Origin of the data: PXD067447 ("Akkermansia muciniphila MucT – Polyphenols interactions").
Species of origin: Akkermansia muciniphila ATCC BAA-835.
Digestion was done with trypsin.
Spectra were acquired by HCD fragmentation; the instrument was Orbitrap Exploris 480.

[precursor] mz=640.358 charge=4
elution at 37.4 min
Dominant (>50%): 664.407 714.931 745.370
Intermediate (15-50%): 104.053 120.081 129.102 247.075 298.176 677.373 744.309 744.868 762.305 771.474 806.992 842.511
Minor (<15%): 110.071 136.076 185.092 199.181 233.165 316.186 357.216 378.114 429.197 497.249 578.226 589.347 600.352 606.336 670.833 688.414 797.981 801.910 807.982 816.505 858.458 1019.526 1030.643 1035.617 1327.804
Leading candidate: MDMISPSIAALTPSLTLKVTNRAK
Est. probability: 99%
Other contenders: n/a
Mods: none
Calculated monoisotopic mass: 2557.3972 Da
Bonds covered: 12 of 23
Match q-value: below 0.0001
Source protein: Aminotransferase (Amuc_1589, B2ULM2)
Taxon: Akkermansia muciniphila
Matched peaks: 104.05 imm(M), 129.10 y1-H2O, 185.09 int(SP), 247.08 b2, 298.18 int(ISP), 357.22 int(AALT), 378.11 b3, 578.23 b5, 589.35 y5, 664.41 y12 2+, 688.41 y6, 714.93 y13 2+, 744.31 b7-H2O, 771.47 y14 2+, 797.98 y15-H2O 2+, 806.99 y15 2+, 816.51 y7, 842.51 y16 2+, 1030.64 y9, 1327.80 y12